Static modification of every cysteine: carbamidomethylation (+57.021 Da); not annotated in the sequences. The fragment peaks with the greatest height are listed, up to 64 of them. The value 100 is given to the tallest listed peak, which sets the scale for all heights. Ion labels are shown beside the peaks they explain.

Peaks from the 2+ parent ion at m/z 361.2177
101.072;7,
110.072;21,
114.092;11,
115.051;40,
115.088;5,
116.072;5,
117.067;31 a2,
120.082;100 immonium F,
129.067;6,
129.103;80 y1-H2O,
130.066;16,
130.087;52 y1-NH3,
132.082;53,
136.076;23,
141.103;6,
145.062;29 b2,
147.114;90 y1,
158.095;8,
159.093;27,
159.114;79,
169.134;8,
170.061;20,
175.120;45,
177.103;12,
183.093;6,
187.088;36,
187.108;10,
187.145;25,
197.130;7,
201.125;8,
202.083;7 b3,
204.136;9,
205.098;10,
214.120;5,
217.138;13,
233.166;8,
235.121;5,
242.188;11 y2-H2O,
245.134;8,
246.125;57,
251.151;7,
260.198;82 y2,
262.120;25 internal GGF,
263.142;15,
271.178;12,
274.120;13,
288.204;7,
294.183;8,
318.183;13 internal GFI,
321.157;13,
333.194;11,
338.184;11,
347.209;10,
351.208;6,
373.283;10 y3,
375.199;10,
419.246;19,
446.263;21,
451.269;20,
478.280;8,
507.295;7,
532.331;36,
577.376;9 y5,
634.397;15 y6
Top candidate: SGGFILK
Estimated confidence: 99%
Lower-ranked matches: none found
Monoisotopic mass: 720.4170 Da
Precursor mass error: +5.3 ppm
Backbone bonds with an ion: 6 of 6
Observed mass: 720.421 Da
Termini: one end was not made by the enzyme
Order not fixed by the main ion series: none

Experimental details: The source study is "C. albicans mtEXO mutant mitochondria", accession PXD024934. The biological material was derived from Candida albicans. Conditions of this sample: material: isolated mitochondria; extract: FASP trypsin digest. Proteins were subjected to digestion with trypsin. The fragmentation method was HCD, and the measurements were made on LTQ Orbitrap Elite.